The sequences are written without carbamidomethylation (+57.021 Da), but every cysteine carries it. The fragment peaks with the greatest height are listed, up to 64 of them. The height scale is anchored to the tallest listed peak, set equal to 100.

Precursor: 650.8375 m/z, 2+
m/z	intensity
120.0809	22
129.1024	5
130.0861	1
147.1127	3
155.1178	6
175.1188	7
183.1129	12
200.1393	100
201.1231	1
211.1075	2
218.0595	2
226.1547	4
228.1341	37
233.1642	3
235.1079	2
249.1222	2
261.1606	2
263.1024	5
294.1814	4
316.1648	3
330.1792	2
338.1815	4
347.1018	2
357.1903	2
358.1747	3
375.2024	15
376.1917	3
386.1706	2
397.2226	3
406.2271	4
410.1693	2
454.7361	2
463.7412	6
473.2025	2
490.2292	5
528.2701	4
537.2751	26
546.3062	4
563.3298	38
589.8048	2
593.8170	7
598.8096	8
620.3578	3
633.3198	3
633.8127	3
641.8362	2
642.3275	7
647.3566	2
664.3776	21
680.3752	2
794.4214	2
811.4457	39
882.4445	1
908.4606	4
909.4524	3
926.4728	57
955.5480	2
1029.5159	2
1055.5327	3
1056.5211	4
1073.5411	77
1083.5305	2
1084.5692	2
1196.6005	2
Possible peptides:
  NLFDFTPKYR (near certain)
PTMs: none
Elemental formula: C62H89N15O16
Theoretical neutral mass: 1299.6612 Da
Explained intensity: 87%
Backbone bonds with an ion: 8 of 9
Order not fixed by the main ion series: P7-K8
Assigned peaks: 120.0809 -> Imm-F; 175.1188 -> y1; 200.1393 -> a2; 211.1075 -> b2-NH3; 226.1547 -> int. PK; 228.1341 -> b2; 233.1642 -> int. LF-CO; 235.1079 -> int. FD-CO; 249.1222 -> int. FT; 261.1606 -> int. LF; 263.1024 -> int. FD; 338.1815 -> y2; 357.1903 -> b3-H2O; 358.1747 -> b3-NH3; 375.2024 -> b3; 397.2226 -> y6-H2O^2; 406.2271 -> y6^2; 410.1693 -> int. FDF; 454.7361 -> y7-H2O^2; 463.7412 -> y7^2; 473.2025 -> b4-NH3; 490.2292 -> b4; 528.2701 -> y8-H2O^2; 537.2751 -> y8^2; 546.3062 -> y4-NH3; 563.3298 -> y4; 593.8170 -> y9^2; 641.8362 -> parent-H2O^2; 642.3275 -> parent-NH3^2; 647.3566 -> y5-NH3; 664.3776 -> y5; 794.4214 -> y6-NH3; 811.4457 -> y6; 908.4606 -> y7-H2O; 909.4524 -> y7-NH3; 926.4728 -> y7; 1055.5327 -> y8-H2O; 1056.5211 -> y8-NH3; 1073.5411 -> y8

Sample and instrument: The sample: run type: standard. MS/MS fragmentation: HCD. The sample consists of synthetic peptides.